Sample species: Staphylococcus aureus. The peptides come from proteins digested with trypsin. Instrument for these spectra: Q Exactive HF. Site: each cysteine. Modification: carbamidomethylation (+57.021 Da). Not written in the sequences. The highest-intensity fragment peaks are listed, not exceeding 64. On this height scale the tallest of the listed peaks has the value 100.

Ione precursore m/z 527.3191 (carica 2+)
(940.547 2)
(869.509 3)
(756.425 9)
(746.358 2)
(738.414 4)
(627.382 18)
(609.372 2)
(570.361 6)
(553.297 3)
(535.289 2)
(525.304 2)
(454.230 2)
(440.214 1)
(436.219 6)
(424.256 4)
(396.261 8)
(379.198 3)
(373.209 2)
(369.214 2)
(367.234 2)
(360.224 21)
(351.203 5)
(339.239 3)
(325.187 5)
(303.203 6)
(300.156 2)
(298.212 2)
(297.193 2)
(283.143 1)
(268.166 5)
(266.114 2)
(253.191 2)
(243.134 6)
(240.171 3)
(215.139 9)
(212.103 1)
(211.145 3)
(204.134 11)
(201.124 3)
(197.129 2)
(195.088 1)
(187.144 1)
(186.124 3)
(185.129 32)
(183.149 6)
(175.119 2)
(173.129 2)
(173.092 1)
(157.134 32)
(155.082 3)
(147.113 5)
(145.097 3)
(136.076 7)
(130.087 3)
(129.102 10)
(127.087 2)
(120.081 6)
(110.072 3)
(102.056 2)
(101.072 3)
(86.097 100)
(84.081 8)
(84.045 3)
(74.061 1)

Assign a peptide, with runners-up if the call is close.
1. IAIEGPIGVGK (very high)

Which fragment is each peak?
m/z 147.11: y1
m/z 204.13: y2
m/z 303.20: y3
m/z 360.22: y4
m/z 570.36: y6
m/z 627.38: y7
m/z 756.43: y8
m/z 869.51: y9
m/z 940.55: y10
m/z 185.13: b2
m/z 298.21: b3
m/z 129.10: y1-H2O
m/z 130.09: y1-NH3
m/z 186.12: y2-H2O
m/z 738.41: y8-H2O
m/z 157.13: a2
m/z 127.09: internal GP-CO
m/z 155.08: internal GP
m/z 183.15: internal PI-CO
m/z 211.15: internal PI
m/z 215.14: internal IE-CO
m/z 243.13: internal IE
m/z 268.17: internal GPI
m/z 300.16: internal IEG
m/z 325.19: internal GPIG
m/z 367.23: internal PIGV
m/z 424.26: internal PIGVG
m/z 84.05: imm E-H2O
m/z 84.08: imm K-NH3
m/z 86.10: imm L/I
m/z 102.06: imm E

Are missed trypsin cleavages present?
No, none.

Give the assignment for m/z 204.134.
m/z 204.134, ion y2, the last 2 residues (GK), charge 1+.

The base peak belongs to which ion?
m/z 86.097 corresponds to imm L/I, i.e. the immonium ion of leucine or isoleucine.

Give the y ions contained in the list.
y1, y2, y3, y4, y6, y7, y8, y9 and y10.